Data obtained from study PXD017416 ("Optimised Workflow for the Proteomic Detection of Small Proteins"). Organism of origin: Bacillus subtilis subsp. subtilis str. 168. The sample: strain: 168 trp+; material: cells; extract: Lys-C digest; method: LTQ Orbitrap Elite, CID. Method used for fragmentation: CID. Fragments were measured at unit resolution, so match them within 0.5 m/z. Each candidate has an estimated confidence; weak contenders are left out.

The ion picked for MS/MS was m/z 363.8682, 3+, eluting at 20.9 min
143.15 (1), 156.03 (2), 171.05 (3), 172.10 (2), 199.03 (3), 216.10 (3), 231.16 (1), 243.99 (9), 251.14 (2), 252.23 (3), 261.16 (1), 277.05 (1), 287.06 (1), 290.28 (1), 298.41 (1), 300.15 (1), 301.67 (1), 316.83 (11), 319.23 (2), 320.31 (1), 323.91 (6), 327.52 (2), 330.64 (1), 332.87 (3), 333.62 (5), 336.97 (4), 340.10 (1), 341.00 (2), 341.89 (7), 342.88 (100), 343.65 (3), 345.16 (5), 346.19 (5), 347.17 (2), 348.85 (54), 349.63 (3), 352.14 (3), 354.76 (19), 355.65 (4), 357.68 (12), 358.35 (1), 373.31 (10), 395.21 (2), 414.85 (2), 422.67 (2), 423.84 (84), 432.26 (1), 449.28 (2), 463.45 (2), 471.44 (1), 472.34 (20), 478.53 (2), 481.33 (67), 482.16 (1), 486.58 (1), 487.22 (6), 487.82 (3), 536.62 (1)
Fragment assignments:
mz,ion
252.23,y4^2+
316.83,y5^2+
373.31,y6^2+
423.84,y7^2+
481.33,y8^2+
243.99,b2
345.16,b3
216.10,a2
472.34,b8^2+ or y8-18^2+
Matches:
  [+57.0215]-ADTLERVTK (0.85)
Modifications: carbamidomethylation on the N-terminus
Elemental formula: C45H80N14O17
Precursor mass error: +0.2 ppm
Share of listed intensity explained: 42%
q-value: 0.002
From protein: Acyl carrier protein (acpA, P80643)
Location: 2-10
Organism: Bacillus subtilis
Neutral mass: 1088.583 Da